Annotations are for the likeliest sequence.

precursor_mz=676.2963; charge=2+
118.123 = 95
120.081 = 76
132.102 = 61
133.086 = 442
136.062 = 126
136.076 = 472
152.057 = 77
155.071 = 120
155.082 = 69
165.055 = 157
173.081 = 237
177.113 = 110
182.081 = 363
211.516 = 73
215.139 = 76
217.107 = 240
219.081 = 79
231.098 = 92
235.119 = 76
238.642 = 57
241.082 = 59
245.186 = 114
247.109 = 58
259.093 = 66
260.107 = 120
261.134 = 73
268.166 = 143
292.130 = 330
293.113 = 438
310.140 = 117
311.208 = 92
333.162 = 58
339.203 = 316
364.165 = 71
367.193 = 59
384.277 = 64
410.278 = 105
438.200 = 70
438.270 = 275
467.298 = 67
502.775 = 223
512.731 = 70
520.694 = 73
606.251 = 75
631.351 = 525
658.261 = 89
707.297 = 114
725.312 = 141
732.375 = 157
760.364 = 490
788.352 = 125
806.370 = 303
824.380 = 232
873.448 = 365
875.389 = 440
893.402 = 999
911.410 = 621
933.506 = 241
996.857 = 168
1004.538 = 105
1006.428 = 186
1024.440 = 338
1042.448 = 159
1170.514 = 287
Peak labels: [(182.081, "y1 +Y"), (310.140, "y2 +Q"), (259.093, "b2 +EE"), (725.312, "b6"), (824.380, "b7 +V"), (911.410, "b8 +S"), (1042.448, "b9 +M"), (1170.514, "b10 +Q"), (292.130, "y2-H2O"), (293.113, "y2-NH3"), (241.082, "b2-H2O"), (606.251, "b5-H2O"), (707.297, "b6-H2O"), (806.370, "b7-H2O"), (893.402, "b8-H2O"), (1024.440, "b9-H2O"), (231.098, "a2"), (219.081, "internal-SM"), (260.107, "internal-MQ"), (136.076, "imm. Y")]
Peptide call: EELDHTVSMQY (prob. 99%)
Formula: C57H86N14O22S
Calculated mass: 1350.5762 Da
Cleavages seen: 6 of 10
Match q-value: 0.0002
From protein: LIM domain kinase 2 (LIMK2, P53671)
Organism: Homo sapiens
Measured neutral mass: 1350.578 Da

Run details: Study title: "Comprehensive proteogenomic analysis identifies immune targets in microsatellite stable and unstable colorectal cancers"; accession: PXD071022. The sample under study is from Homo sapiens. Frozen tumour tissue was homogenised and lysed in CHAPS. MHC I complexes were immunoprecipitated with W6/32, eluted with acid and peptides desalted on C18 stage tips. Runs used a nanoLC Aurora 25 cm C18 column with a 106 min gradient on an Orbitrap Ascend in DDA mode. Conditions of this sample: material: primary tumor tissue (rectum); clinical group: rectum adenocarcinoma; extract: HLA class I peptides (W6/32 immunoprecipitation). The peptides were not produced by a protease digestion step. Mass spectrometer: Orbitrap Ascend.